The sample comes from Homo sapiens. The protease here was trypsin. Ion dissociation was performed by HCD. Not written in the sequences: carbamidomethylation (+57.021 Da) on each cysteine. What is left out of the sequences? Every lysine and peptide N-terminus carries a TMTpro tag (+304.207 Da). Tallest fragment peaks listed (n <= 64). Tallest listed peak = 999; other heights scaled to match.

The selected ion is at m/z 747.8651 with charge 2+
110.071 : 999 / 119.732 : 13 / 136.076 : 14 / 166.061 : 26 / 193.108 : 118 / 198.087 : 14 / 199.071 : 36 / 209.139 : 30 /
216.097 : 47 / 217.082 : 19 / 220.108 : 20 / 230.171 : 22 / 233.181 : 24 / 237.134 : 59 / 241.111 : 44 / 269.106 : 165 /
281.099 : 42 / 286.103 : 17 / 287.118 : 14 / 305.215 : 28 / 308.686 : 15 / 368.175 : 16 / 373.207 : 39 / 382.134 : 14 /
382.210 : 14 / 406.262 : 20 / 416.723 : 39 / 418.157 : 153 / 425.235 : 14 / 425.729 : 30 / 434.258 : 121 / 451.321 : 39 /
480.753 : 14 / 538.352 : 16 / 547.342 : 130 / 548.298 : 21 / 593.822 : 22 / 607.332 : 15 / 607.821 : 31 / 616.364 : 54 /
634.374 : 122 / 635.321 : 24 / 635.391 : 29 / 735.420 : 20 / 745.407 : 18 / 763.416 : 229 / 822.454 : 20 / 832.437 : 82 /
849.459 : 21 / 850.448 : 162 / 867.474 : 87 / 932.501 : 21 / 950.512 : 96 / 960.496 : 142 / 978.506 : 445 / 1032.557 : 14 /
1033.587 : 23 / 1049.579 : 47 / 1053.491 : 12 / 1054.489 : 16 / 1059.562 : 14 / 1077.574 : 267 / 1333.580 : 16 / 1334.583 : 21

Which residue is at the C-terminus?
M, that is, methionine.

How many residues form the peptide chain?
Residue count: 10.

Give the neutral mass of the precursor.
Taking the proton mass 1.00728 off the m/z and then multiplying by 2 gives 1493.716 Da.

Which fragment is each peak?
m/z 281.099: y2+
m/z 418.157: y3+
m/z 434.258: b1+
m/z 547.342: b2+
m/z 634.374: b3+
m/z 763.416: b4+
m/z 850.448: b5+
m/z 978.506: b6+
m/z 1077.574: b7+
m/z 607.821: b8++
m/z 616.364: b3-H2O+
m/z 745.407: b4-H2O+
m/z 832.437: b5-H2O+
m/z 960.496: b6-H2O+
m/z 1059.562: b7-H2O+
m/z 406.262: a1+
m/z 735.420: a4+
m/z 822.454: a5+
m/z 950.512: a6+
m/z 1049.579: a7+
m/z 198.087: internal-SQ-H2O
m/z 199.071: internal-SE-H2O
m/z 209.139: internal-VH-CO
m/z 216.097: internal-SQ
m/z 217.082: internal-SE
m/z 237.134: internal-VH
m/z 241.111: internal-HM-CO
m/z 269.106: internal-HM
m/z 368.175: internal-VHM
m/z 110.071: H immonium
m/z 305.215: intact tag

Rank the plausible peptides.
ELSESQVHMM
Confidence in the match: near certain, 99%